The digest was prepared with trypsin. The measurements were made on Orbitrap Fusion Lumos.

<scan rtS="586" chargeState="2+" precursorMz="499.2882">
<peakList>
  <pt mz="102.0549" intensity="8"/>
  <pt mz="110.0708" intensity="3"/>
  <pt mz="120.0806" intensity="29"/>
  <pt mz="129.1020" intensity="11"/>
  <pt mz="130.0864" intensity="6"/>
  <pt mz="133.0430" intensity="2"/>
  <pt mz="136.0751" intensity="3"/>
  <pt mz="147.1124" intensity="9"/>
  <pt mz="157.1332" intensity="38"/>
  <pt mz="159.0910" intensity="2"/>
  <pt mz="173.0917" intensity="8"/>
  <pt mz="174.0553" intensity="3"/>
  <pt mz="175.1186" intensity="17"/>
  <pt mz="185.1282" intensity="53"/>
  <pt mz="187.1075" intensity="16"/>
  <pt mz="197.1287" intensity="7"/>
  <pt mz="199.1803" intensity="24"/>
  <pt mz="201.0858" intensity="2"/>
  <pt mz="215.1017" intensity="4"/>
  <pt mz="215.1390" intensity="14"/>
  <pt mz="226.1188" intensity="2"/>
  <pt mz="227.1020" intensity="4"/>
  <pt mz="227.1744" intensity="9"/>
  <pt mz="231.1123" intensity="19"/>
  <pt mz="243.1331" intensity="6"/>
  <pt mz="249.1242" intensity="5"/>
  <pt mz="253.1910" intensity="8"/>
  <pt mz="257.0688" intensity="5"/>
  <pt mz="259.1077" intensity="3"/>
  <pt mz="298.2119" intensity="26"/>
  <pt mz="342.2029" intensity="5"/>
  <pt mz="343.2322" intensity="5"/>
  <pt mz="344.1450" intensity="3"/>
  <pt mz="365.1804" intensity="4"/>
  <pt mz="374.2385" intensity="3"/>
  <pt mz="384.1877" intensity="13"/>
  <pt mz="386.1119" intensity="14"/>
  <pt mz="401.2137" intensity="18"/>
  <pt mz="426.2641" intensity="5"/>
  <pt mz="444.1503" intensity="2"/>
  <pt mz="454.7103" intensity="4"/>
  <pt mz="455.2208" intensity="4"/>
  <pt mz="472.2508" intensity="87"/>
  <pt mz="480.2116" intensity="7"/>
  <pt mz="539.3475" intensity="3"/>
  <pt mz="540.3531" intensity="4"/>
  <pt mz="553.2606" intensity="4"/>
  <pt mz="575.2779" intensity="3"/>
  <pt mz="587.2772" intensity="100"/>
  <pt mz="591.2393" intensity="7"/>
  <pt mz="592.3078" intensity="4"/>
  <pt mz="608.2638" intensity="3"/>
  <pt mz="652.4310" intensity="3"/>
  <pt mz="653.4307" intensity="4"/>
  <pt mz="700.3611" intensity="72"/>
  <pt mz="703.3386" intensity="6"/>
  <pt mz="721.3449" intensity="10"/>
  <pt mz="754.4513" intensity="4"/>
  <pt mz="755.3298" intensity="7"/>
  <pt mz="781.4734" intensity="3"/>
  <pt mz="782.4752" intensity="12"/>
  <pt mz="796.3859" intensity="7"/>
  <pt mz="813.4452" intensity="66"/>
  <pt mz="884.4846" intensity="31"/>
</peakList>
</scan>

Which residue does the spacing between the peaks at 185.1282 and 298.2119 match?
The peaks are 113.0837 apart, matching leucine or isoleucine (L/I) with residue mass 113.0841.

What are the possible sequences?
LALLDAPER
Confidence in the match: 99%

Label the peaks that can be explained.
y1 +R at 175.1186 | y3 +PE at 401.2137 | y4 +A at 472.2508 | y5 +D at 587.2772 | y6 +L at 700.3611 | y7 +L at 813.4452 | y8 +A at 884.4846 | b2 +LA at 185.1282 | b3 +L at 298.2119 | y3-NH3 at 384.1877 | y4-NH3 at 455.2208 | a2 at 157.1332 | internal-LL-CO at 199.1803 | internal-PE at 227.1020 | internal-LL at 227.1744 | internal-LLD at 342.2029 | immonium E at 102.0549

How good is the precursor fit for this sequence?
The calculated m/z is 499.2875, so the error is +1.5 ppm.